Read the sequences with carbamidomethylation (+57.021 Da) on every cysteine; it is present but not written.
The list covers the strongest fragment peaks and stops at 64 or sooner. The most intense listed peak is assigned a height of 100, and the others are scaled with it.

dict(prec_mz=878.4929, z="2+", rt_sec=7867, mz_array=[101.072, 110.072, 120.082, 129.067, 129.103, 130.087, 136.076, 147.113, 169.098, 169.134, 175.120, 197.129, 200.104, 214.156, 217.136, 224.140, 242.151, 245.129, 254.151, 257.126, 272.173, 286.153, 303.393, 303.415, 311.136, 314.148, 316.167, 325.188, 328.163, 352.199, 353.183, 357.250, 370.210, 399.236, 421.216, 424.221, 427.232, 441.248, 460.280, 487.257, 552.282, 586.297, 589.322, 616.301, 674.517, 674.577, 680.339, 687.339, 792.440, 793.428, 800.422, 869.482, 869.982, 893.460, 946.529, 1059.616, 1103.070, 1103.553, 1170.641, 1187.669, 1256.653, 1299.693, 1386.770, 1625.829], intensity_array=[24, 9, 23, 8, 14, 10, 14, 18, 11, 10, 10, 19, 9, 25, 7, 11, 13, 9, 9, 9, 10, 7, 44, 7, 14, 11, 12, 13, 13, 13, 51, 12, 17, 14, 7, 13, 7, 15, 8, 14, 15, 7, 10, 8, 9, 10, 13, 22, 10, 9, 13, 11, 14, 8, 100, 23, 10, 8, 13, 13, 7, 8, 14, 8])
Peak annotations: 101.072 (a1), 120.082 (immonium F), 129.103 (y1-H2O), 130.087 (y1-NH3), 147.113 (y1), 200.104 (internal QA), 214.156 (a2), 217.136 (internal PF-CO), 224.140 (b2-H2O), 242.151 (b2), 245.129 (internal PF), 257.126 (internal QQ), 328.163 (internal QAQ), 352.199 (b3-H2O), 353.183 (b3-NH3), 370.210 (b3), 424.221 (b4-NH3), 441.248 (b4), 460.280 (y4), 487.257 (internal PFLE), 552.282 (b5-NH3), 589.322 (y5), 616.301 (internal PFLEE), 680.339 (b6-NH3), 687.339 (internal PFLEEA), 792.440 (b7-H2O), 793.428 (b7-NH3), 869.482 (p-H2O²⁺), 869.982 (p-NH3²⁺), 946.529 (y8), 1059.616 (y9), 1170.641 (y10-NH3), 1187.669 (y10), 1386.770 (y12)
ID: QLQAQQIPFLEEAIK
Estimated probability: 99%
Modified residues: none
Precursor mass error: +8.3 ppm
Bond coverage: 9 of 14
Protein: Small ribosomal subunit protein uS15m (bonsai, Q8WTC1)
Order not shown by the fragments: Q1-L2, P8-L10, E12-I14

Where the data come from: Sample from Drosophila melanogaster. The protease here was trypsin. The experiment used HCD for fragmentation.